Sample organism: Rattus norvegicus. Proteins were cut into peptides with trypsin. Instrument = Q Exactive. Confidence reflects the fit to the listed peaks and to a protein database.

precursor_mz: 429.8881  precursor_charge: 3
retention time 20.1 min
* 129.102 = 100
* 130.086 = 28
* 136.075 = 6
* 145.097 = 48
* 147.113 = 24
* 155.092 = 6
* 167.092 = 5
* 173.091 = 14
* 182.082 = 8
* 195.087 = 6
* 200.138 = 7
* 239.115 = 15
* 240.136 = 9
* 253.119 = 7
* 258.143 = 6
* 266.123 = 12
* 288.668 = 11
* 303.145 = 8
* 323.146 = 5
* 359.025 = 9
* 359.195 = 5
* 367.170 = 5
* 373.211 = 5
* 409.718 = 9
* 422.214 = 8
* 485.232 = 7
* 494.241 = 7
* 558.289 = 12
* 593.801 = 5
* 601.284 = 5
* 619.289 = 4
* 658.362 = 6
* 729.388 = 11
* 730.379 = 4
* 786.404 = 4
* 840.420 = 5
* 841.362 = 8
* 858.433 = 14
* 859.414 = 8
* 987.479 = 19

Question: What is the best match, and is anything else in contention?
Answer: TAKEEAERPEK
Certainty: secure, 99%

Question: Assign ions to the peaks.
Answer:
* 129.102 = y(1)-H2O
* 130.086 = y(1)-NH3
* 145.097 = a(2)
* 147.113 = y(1)
* 173.091 = b(2)
* 200.138 = AK internal
* 258.143 = y(2)-H2O
* 373.211 = y(3)
* 485.232 = y(8)-H2O^2
* 494.241 = y(8)^2
* 558.289 = y(9)^2
* 593.801 = y(10)^2
* 658.362 = y(5)
* 729.388 = y(6)
* 840.420 = y(7)-H2O
* 858.433 = y(7)
* 987.479 = y(8)

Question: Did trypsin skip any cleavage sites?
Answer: Total missed: 1 (after K3).

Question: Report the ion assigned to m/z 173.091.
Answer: The signal at m/z 173.091 is annotated b(2): the first 2 residues (TA), charge 1+.